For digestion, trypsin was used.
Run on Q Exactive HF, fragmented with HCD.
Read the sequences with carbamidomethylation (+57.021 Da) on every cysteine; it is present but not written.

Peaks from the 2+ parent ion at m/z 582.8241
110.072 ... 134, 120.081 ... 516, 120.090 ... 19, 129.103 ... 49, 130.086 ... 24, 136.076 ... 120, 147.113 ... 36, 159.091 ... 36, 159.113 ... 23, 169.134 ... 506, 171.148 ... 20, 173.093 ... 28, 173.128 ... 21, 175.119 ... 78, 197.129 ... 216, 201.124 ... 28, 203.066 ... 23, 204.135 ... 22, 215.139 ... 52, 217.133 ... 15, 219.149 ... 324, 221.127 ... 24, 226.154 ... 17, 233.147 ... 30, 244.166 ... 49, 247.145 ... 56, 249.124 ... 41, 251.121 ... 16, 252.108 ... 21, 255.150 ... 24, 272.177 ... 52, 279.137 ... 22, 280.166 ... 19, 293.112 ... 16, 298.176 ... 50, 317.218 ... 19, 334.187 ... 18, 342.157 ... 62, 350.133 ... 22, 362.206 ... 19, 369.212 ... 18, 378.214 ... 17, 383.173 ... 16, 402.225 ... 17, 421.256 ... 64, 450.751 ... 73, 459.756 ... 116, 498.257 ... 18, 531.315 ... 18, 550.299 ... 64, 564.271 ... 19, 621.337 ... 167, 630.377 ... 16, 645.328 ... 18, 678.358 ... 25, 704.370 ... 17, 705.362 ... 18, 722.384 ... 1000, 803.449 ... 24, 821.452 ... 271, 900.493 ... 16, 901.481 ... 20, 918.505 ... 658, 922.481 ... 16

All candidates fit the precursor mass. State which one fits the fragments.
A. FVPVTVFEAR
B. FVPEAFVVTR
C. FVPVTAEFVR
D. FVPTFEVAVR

C, FVPVTAEFVR.

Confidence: 99%
Ion assignments: 722.384 is y6, 918.505 is y8, 120.081 is immonium F, 169.134 is int. VP-CO, 219.149 is a2, 821.452 is y7, 197.129 is int. VP, 621.337 is y5, 459.756 is y8(2+), 175.119 is y1, 450.751 is y8-H2O(2+), 550.299 is y4, 421.256 is y3, 247.145 is b2, 298.176 is int. PVT, 201.124 is int. VT, 173.093 is int. TA, 803.449 is y7-H2O, 173.128 is int. VT-CO, 901.481 is y8-NH3, 280.166 is int. PVT-H2O, 645.328 is int. PVTAEF, 369.212 is int. PVTA, 705.362 is y6-NH3, 498.257 is int. PVTAE, 704.370 is y6-H2O, 402.225 is y7-H2O(2+), 900.493 is y8-H2O